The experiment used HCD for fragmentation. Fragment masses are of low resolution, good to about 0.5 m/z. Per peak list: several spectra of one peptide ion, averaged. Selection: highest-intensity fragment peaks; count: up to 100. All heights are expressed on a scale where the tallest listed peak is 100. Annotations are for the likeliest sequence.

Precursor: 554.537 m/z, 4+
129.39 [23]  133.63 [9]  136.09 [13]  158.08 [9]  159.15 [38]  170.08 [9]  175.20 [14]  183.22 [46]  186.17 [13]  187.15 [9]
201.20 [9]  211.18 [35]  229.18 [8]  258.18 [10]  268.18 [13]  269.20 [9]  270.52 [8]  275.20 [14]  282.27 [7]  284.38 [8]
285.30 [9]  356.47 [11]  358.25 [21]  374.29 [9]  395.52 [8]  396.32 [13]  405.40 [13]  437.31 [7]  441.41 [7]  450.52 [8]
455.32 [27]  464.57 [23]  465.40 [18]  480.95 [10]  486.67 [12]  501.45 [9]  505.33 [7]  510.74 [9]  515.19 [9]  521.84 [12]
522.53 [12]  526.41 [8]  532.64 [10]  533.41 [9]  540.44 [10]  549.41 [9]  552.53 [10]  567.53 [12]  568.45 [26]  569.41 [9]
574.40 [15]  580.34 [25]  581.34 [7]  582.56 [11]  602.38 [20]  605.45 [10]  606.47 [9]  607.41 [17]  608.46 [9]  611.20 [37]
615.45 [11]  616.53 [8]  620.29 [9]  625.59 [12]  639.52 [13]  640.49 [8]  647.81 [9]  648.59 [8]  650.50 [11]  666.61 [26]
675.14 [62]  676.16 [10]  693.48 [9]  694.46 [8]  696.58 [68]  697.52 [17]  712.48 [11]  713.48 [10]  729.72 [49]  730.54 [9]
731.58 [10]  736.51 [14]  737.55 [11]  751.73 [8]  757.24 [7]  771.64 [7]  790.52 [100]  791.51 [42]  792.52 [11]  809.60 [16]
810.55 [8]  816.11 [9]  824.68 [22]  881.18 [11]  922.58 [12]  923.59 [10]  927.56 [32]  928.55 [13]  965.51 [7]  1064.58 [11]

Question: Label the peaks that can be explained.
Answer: 175.20 (y1), 580.34 (y5), 693.48 (y6), 790.52 (y7), 927.56 (y8), 1064.58 (y9), 582.56 (y10^2+), 647.81 (y11^2+), 881.18 (y16^2+), 211.18 (b2), 358.25 (b3), 455.32 (b4), 568.45 (b5), 639.52 (b6), 437.31 (b4-H2O), 183.22 (a2), 696.58 (y12^2+ or b7), 824.68 (y15^2+ or b8), 569.41 (b5 M+1), 581.34 (y5 M+1), 791.51 (y7 M+1), 928.55 (y8 M+1)

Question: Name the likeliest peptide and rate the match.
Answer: {"PLFPIAGQPMVHHPISAC[+57.0215]SR": "99%"}